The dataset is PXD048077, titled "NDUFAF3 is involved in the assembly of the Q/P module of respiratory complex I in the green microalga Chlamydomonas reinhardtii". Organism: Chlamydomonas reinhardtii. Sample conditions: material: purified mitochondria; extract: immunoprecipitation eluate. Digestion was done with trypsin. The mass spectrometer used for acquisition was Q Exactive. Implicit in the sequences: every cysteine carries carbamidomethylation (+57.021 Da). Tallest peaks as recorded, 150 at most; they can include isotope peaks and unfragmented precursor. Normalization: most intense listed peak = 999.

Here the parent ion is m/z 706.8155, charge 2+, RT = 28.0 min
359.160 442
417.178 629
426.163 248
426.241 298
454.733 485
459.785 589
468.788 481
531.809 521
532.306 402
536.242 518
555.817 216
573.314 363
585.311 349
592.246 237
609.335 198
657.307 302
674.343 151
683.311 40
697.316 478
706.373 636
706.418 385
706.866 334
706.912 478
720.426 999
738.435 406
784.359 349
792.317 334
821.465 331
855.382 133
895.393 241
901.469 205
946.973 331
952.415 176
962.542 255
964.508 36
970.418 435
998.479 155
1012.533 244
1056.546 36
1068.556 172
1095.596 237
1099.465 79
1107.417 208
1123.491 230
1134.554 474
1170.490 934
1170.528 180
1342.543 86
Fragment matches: y4 536.242; y5 683.311; y6 784.359; y7 855.382; y8-H2O 952.415; y8 970.418; y9 1099.465; y10 1170.490
Proposed peptide: ELAEDATFEMEK
Estimated probability: 0.99
Formula: C60H93N13O24S
Precursor mass error: -0.9 ppm
Intensity explained: 17%
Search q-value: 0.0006
Protein: Uncharacterized protein (CHLRE_07g325712v5, A8JH29)
Species: Chlamydomonas reinhardtii
Observed mass: 1411.616 Da
Order not fixed by the main ion series: E1-L2, E9-K12